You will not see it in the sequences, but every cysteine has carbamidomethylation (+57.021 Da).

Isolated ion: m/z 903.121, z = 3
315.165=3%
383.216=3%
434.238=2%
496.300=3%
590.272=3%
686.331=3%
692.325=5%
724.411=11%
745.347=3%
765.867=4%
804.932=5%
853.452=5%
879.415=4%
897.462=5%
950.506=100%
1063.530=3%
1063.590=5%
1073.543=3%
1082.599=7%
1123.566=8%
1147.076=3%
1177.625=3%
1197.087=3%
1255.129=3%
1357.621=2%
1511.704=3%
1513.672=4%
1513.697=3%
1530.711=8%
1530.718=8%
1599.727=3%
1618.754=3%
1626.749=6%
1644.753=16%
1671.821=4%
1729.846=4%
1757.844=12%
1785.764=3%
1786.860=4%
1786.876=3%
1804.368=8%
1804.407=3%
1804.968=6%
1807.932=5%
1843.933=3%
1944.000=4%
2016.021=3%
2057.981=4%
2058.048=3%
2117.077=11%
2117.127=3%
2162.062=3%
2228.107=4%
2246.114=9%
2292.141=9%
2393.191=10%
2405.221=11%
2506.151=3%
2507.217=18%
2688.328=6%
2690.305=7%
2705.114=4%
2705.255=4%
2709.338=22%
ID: SINFETATFKDFENIPELDIAHR [almost certain]
Mods: none; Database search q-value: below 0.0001; Residues the ladder does not order: S1-I2, A7-T8, F9-E13, L18-D19, A21-R23
Identified fragments: b3 (315.165), y3 (383.216), y4 (496.300), b6 (692.325), y6 (724.411), b7-H2O (745.347), b13^2 (765.867), y7 (853.452), b15^2 (879.415), y8 (950.506), y9 (1063.590), y19^2 (1123.566), y10 (1177.625), y20^2 (1197.087), b13-NH3 (1513.697), b13 (1530.711), b14-H2O (1626.749), b14 (1644.753), a15 (1729.846), b15 (1757.844), y15 (1843.933), y17 (2016.021), y18 (2117.077), y19-H2O (2228.107), y19 (2246.114), y20 (2393.191), y21 (2507.217)

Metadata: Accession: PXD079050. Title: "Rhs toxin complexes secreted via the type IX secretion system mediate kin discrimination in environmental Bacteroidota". Biological source: Chryseobacterium nematophagum. Overnight culture supernatants were filtered and proteins precipitated with TCA, then digested with trypsin by FASP. Peptides were run by nanoLC on a C18 Aurora column coupled to a timsTOF HT in DDA-PASEF mode. Protease for the digest: trypsin. The instrument in this experiment was timsTOF HT.